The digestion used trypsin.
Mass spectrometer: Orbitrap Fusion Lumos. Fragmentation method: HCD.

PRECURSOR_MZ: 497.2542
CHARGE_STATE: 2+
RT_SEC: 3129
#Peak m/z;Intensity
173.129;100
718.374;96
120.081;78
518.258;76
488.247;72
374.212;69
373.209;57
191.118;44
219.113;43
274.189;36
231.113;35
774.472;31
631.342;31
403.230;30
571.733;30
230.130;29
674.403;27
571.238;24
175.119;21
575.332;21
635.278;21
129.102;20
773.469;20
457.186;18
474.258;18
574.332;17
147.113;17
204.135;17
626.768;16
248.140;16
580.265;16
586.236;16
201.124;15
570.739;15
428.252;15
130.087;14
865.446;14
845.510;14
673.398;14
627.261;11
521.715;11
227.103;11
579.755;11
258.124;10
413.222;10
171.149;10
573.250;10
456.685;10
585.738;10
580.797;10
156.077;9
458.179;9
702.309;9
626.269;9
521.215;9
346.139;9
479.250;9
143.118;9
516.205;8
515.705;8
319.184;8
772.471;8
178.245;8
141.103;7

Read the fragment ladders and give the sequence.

The precursor appears at m/z 497.2542 with charge 2+; its neutral mass is 992.494 Da.

y ions: C-terminus first, starting mass water plus a proton (19.018):
y1 175.119: +156.101 = R
y2 274.189: +99.070 = V
y3 403.230: +129.041 = E
y4 518.258: +115.028 = D
y5 631.342: +113.084 = L/I
y6 718.374: +87.032 = S
y7 865.446: +147.072 = F
The whole peptide (MH+) lies 128.06 above the last y ion, matching Q

The peptide that matches is QFSLDEVR, with a calculated mass of 992.493 Da. Caveat: nothing in these steps tells L from I.

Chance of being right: 99%
What each peak is: y1 = 175.119, y2 = 274.189, y3 = 403.230, y4 = 518.258, y5 = 631.342, y6 = 718.374, y7 = 865.446, b2-H2O = 258.124, b3-NH3 = 346.139, b6-H2O = 702.309, a2 = 248.140, precursor-H2O++ = 488.247, imm F = 120.081